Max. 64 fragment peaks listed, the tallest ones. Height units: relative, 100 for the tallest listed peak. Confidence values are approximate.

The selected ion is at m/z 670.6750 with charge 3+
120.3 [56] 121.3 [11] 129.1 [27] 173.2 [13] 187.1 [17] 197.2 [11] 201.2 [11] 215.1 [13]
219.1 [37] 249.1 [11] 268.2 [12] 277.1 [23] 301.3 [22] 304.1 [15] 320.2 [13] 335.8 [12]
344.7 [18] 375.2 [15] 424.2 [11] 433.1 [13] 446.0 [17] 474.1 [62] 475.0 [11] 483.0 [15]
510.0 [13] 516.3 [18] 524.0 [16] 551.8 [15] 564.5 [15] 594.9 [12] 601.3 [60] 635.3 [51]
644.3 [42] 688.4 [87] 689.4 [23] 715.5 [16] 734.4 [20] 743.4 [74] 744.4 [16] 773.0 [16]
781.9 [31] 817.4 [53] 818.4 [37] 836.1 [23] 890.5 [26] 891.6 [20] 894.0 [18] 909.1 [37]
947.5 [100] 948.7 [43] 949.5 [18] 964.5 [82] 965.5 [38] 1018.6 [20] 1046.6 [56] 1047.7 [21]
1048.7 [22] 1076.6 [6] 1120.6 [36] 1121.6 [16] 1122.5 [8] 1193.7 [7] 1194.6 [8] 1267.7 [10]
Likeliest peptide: RMIDQVFGVFESPELSR
Confidence in the match: firm
Other candidates: none found
Formula: C89H140N24O27S | Bond coverage: 11 of 16 | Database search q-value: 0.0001 | Source protein: Centrosomal protein of 170 kDa protein B (Cep170b, Q80U49)
Assignments:
b8: 947.5
y6: 688.4
y8: 964.5
b6: 743.4
y5: 601.3
b9: 1046.6
imm F: 120.3
y7: 817.4
b8 iso1: 948.7
b5: 644.3
y8 iso1: 965.5
y10: 1120.6
a1: 129.1
b7: 890.5
y6 iso1: 689.4
y5++: 301.3
b9 iso1: 1047.7
b4: 516.3
y6++: 344.7
b7++: 446.0
b6 iso1: 744.4
b9++: 524.0
y10 iso1: 1121.6
y10-H2O++: 551.8
y3: 375.2
y8++: 483.0
b3++: 201.2
y11: 1267.7
b10: 1193.7

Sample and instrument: Sampled organism(s): Mus musculus. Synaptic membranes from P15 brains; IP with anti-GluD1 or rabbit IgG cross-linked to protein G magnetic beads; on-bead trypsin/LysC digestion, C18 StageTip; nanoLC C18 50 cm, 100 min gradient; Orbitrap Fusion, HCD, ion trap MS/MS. Recorded for this sample: strain: Swiss; material: brain synaptic membrane fraction; time: postnatal day 15; extract: immunoprecipitation, on-bead tryptic digest. The digesting enzyme was trypsin. Acquisition: HCD on Orbitrap Fusion Lumos. Fragment m/z values are accurate only to about 0.5.